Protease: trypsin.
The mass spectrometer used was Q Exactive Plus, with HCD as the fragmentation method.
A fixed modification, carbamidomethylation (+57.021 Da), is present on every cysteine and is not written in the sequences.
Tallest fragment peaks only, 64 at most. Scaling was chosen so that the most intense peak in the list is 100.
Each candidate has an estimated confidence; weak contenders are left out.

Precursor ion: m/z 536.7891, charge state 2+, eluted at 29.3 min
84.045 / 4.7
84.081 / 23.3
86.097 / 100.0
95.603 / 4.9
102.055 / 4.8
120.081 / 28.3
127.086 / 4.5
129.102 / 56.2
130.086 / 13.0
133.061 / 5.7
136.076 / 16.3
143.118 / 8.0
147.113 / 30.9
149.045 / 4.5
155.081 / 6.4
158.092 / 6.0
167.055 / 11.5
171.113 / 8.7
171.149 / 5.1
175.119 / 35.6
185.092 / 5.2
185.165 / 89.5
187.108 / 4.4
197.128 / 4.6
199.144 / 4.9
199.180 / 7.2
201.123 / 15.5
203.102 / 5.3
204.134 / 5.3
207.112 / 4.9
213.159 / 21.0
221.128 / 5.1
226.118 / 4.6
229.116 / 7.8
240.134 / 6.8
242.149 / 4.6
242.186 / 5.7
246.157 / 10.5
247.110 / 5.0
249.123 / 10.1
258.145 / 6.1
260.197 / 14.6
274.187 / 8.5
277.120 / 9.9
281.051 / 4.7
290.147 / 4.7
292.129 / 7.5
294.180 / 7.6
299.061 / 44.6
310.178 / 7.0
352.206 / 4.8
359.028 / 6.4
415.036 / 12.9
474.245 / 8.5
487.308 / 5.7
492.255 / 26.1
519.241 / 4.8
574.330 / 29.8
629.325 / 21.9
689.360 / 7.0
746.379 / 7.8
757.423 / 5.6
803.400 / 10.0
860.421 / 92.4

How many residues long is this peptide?
Residue count: 12.

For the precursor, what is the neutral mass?
It is 1071.564 Da, since (m/z − 1.00728) × 2 gives that value.

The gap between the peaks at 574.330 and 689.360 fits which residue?
The gap comes to 115.030. The residue that fits is aspartate (D), residue mass 115.027.

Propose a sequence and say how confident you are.
VIGGGDSAAAVR
ID confidence: very strong, 99%

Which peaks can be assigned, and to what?
86.097 (immonium L/I) | 860.421 (y10+) | 185.165 (a2+) | 175.119 (y1+) | 574.330 (y6+) | 213.159 (b2+) | 803.400 (y9+) | 171.113 (int IG) | 274.187 (y2+) | 143.118 (int IG-CO) | 746.379 (y8+) | 689.360 (y7+) | 158.092 (y1-NH3+) | 242.186 (a3+) | 242.149 (int AAV)

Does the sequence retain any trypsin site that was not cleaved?
None present.

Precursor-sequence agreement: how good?
Calculated m/z 536.7909 implies an error of -3.4 ppm.

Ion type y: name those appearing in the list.
y1, y2, y6, y7, y8, y9 and y10.